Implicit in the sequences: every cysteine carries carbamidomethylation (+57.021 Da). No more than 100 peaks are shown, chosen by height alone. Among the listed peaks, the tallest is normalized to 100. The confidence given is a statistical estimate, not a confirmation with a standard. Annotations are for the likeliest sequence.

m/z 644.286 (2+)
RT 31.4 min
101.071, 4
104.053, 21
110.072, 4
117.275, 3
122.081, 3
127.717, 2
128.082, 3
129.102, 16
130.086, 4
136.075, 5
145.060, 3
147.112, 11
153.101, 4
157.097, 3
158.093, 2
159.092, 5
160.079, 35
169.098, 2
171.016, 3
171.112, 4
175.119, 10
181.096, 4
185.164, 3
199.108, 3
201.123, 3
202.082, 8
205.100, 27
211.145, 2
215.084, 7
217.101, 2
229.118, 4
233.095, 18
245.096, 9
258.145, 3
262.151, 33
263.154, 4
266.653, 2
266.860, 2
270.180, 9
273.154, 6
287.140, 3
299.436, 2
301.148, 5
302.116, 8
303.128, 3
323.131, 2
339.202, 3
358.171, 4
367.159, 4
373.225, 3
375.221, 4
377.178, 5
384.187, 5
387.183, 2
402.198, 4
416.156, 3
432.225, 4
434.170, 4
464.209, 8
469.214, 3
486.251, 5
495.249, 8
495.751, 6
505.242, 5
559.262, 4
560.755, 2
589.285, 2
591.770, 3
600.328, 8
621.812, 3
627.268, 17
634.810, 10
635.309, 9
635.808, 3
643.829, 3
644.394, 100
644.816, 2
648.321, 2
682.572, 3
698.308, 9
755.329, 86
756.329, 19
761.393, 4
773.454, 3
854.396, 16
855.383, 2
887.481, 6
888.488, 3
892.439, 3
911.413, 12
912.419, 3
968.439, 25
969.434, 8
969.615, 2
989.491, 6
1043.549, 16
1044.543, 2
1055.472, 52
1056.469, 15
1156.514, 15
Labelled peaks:
175.12,y1
262.15,y2
377.18,y3
464.21,y4
627.27,y5
698.31,y6
755.33,y7
854.40,y8
911.41,y9
968.44,y10
1055.47,y11
1156.51,y12
233.10,b2
434.17,b5
158.09,y1-17
215.08,b2-18
302.12,b3-18
416.16,b5-18
205.10,a2
129.10,int. GV-28
145.06,int. SG
157.10,int. GV
202.08,int. SGG
301.15,int. SGGV
303.13,int. TSGG
104.05,Imm-M
136.08,Imm-Y
263.15,y2 isotope
756.33,y7 isotope
912.42,y9 isotope
969.43,y10 isotope
1056.47,y11 isotope
Proposed peptides:
1. MTSGGVGAYSDSR [0.99]
Modified residues: none | Molecular formula: C51H82N16O21S | Theoretical neutral mass: 1286.5561 Da | Matched intensity: 53% | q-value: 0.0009 | Species: Marchantia polymorpha | Observed mass: 1286.557 Da | Cleavage: one end was not made by the enzyme

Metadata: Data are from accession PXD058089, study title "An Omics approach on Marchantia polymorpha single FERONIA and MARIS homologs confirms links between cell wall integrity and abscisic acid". Sample: Marchantia polymorpha. Sample conditions: run type: fraction series; material: thallus with rhizoids; pooled conditions: Tak-1, Tak-2, Mpfer-1, Mpmri-1; extract: strong cation exchange fractionation; fraction: SCX fraction 6. Digestion of the proteins employed trypsin. Spectra were acquired by HCD fragmentation; the instrument was Q Exactive Plus.